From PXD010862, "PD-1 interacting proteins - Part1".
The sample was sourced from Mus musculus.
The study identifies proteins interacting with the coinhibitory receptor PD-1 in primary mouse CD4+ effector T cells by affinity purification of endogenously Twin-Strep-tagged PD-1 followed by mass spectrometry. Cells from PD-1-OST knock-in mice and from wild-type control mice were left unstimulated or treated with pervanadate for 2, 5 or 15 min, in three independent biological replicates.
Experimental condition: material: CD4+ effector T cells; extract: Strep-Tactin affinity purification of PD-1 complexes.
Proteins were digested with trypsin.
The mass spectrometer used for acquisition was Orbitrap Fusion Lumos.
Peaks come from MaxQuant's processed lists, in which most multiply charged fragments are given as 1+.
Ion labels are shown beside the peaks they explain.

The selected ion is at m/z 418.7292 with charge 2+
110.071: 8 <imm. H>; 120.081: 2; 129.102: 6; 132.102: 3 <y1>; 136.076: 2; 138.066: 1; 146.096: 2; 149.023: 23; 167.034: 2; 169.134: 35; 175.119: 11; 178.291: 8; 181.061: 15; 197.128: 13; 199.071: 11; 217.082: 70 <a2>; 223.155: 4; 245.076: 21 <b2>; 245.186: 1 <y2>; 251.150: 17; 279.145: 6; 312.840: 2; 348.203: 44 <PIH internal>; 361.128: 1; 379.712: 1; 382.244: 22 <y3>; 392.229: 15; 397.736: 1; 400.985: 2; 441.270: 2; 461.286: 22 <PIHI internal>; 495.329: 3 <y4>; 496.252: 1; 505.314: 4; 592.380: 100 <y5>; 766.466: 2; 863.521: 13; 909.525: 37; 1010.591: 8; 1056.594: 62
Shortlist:
1) DEPIHIL, 98%
Mods: none; Calculated mass: 835.4440 Da; Bonds covered: 5 of 6; Protein: Acetyl-CoA carboxylase 1 (Acaca, Q5SWU9); Organism: Mus musculus; Precursor neutral mass: 835.444 Da; Residues whose order the peaks leave open: D1-E2